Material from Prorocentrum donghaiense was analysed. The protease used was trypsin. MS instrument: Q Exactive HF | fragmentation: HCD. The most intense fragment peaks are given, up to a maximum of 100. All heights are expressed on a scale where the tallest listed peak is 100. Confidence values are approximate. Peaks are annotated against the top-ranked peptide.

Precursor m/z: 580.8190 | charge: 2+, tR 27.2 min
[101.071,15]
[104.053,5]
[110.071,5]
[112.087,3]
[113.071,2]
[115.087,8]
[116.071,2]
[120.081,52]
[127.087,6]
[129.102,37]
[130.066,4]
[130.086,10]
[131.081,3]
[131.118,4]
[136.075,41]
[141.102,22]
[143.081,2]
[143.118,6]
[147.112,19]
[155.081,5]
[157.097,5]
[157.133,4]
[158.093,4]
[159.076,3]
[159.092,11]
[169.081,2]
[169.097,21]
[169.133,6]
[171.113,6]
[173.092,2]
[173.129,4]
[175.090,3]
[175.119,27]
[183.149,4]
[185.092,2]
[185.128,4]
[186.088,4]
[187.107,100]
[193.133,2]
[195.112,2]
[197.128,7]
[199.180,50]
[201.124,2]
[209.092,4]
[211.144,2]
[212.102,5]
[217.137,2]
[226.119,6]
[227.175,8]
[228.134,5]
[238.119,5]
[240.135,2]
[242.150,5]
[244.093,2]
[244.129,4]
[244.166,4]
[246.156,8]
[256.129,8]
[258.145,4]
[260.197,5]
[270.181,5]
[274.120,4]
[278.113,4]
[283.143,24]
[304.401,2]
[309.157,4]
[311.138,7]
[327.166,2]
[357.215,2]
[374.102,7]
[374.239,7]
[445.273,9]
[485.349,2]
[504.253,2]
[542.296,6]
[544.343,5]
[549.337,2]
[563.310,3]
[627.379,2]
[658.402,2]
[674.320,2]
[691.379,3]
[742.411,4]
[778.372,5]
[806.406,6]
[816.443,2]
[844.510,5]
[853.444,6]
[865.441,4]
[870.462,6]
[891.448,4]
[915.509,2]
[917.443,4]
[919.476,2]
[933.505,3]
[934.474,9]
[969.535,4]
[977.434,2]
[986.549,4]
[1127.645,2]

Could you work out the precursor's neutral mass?
By the relation M = (m/z − 1.00728) × 2, M is 1159.623 Da.

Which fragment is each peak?
147.112 -> y1, 260.197 -> y2, 374.239 -> y3, 445.273 -> y4, 544.343 -> y5, 691.379 -> y6, 806.406 -> y7, 227.175 -> b2, 129.102 -> y1-H2O, 130.086 -> y1-NH3, 357.215 -> y3-NH3, 627.379 -> y6-CH4SO, 742.411 -> y7-CH4SO, 870.462 -> y8-CH4SO, 917.443 -> y8-NH3, 199.180 -> a2, 101.071 -> imm. Q, 104.053 -> imm. M

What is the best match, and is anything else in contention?
LIQDM(+15.99)VANLK (99%)

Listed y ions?
y1, y2, y3, y4, y5, y6 and y7.

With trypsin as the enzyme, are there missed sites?
No site was missed.

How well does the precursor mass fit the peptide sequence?
Error -3.1 ppm vs. calculated m/z 580.8208.

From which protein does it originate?
Uncharacterized protein (PCOR1329_LOCUS77233, A0ABN9XJJ5, Prorocentrum cordatum), residues 46 to 55.